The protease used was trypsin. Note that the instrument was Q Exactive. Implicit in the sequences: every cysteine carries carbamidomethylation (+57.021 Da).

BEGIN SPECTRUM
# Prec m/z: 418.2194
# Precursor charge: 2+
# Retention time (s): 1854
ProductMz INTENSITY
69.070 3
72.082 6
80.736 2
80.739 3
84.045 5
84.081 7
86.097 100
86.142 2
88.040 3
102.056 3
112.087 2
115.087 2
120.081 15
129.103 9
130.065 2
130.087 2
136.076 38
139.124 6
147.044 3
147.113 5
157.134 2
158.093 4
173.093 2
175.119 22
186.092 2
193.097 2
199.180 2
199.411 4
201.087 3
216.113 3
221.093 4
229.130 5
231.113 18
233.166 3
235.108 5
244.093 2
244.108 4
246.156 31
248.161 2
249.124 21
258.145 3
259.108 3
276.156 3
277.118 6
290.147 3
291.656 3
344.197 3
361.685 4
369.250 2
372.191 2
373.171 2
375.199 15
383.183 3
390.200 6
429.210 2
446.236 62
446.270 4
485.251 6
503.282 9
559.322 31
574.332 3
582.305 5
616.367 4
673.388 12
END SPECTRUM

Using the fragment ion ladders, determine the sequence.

The precursor has m/z 418.2194 and charge 2+, which gives a neutral mass of 834.424 Da.

y ladder, read from the C-terminal end, beginning with water plus a proton (19.018):
y1 175.119: +156.101 = R
y2 246.156: +71.037 = A
y3 375.199: +129.043 = E
y4 446.236: +71.037 = A
y5 559.322: +113.086 = L/I
From the final y ion to the full peptide (MH+): 276.11 = a gap (could be E + F, in either order)

b series | from N-terminus | start H+ (1.007):
b2 277.118: +276.111 = a gap (could be E + F, in either order)
b3 390.200: +113.082 = L/I

So far the sequence reads <276.111>LAEAR, with masses in place of the unread parts. Read L as L or I.

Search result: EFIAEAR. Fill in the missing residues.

Gap 276.111 -> EF (276.111)
Its calculated mass is 834.424 Da, and the precursor gives 834.424.

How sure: confident, 99%
Ion assignments: 175.12 -> y1, 246.16 -> y2, 375.20 -> y3, 446.24 -> y4, 559.32 -> y5, 277.12 -> b2, 390.20 -> b3, 158.09 -> y1-NH3, 229.13 -> y2-NH3, 429.21 -> y4-NH3, 259.11 -> b2-H2O, 372.19 -> b3-H2O, 102.06 -> a1, 249.12 -> a2, 173.09 -> internal-AE-CO, 201.09 -> internal-AE, 84.05 -> imm E-H2O, 86.10 -> imm L/I, 112.09 -> imm R-NH3, 120.08 -> imm F